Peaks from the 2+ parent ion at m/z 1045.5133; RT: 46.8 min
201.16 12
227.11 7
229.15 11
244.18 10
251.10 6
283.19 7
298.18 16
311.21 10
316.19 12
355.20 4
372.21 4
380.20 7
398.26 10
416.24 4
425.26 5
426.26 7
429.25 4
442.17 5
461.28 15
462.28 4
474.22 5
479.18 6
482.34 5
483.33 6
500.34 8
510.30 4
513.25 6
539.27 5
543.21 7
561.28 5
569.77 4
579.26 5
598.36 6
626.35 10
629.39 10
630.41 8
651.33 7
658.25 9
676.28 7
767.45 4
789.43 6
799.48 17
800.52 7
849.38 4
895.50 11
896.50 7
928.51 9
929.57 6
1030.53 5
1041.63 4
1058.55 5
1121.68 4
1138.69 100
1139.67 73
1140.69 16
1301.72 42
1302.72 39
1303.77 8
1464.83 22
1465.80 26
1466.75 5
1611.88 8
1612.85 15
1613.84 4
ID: DISYFYYPLEGIEQQPK 99%
Calculated mass: 2089.0044 Da
Explained intensity: 67%
Backbone bonds with an ion: 13 of 16
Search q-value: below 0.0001
Observed mass: 2089.012 Da
Peak identities:
a2: 201.16
y2-NH3: 227.11
b2: 229.15
y2: 244.18
b3-H2O: 298.18
b3: 316.19
y3-NH3: 355.20
y3: 372.21
b4-H2O: 461.28
b4: 479.18
y4-H2O: 482.34
y4-NH3: 483.33
y4: 500.34
y10²⁺: 569.77
a5: 598.36
b5: 626.35
y5: 629.39
y11²⁺: 651.33
b6: 789.43
y7: 799.48
y7 M+1: 800.52
y8: 928.51
y8 M+1: 929.57
y9: 1041.63
y10-NH3: 1121.68
y10: 1138.69
y10 M+1: 1139.67
y11: 1301.72
y11 M+1: 1302.72
y12: 1464.83
y13: 1611.88

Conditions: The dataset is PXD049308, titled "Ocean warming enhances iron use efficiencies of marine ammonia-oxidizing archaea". Sampled organism(s): Nitrosopumilus maritimus SCM1. Experimental condition: strain: SCM1; material: whole cells; medium: trace metal clean medium with 1 mM ammonia. The peptides result from digestion with trypsin. The instrument in this experiment was Orbitrap Fusion. Expect fragment mass errors of up to 0.5 m/z.